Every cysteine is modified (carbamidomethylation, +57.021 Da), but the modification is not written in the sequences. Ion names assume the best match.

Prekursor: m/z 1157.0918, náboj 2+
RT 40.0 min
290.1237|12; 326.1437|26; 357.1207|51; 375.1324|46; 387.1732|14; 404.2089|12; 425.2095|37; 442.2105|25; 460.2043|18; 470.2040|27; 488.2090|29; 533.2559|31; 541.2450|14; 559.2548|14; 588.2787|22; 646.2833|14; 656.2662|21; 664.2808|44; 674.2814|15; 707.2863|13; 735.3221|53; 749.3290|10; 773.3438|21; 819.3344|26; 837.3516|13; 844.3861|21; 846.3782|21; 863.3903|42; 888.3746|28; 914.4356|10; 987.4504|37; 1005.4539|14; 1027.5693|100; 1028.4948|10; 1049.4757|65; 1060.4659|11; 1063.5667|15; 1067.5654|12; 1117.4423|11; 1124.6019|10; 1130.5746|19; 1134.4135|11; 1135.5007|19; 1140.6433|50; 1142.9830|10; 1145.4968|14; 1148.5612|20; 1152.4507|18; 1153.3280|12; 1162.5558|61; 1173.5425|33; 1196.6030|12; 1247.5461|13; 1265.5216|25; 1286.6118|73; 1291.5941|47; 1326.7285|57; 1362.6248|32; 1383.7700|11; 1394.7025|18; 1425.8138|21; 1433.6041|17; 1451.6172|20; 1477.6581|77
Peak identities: 326.1437 b3, 425.2095 b4, 588.2787 b5, 773.3438 b7, 888.3746 b8, 987.4504 b9, 1027.5693 y9, 1140.6433 y10, 1148.5612 prec-NH3^2+, 1173.5425 b10, 1286.6118 b11, 1326.7285 y11, 1425.8138 y12
Rank 1: STHVYGQDVWLPAETLDLIR - strong, 90%
Chemical formula: C105H161N27O32 | Calculated mass: 2312.1801 Da | Mass error: -4.8 ppm | Explained intensity: 31% | Bonds covered: 8 of 19 | Stretches of unproven order: S1-H3, G6-Q7, P12-R20
Probable second peptide in the scan: EMNIADYDAELWQAMEQEK, charge 2, m/z 1157.50; its peaks: 375.1324 b3, 404.2089 y3, 488.2090 b4, 533.2559 y4, 559.2548 b5, 674.2814 b6, 735.3221 y6, 863.3903 y7, 1049.4757 y8, 1152.4507 b10, 1162.5558 y9, 1265.5216 b11, 1291.5941 y10, 1362.6248 y11, 1451.6172 b12, 1477.6581 y12

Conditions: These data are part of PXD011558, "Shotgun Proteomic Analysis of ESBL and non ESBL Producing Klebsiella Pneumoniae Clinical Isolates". The sample material stems from Klebsiella pneumoniae subsp. pneumoniae KP5-1. Proteins reduced with DTT, alkylated with iodoacetamide and digested overnight with trypsin at 37°C; analysed by shotgun LC-MS/MS on a TripleTOF 5600. The digest was prepared with trypsin. The spectra were recorded on TripleTOF 5600.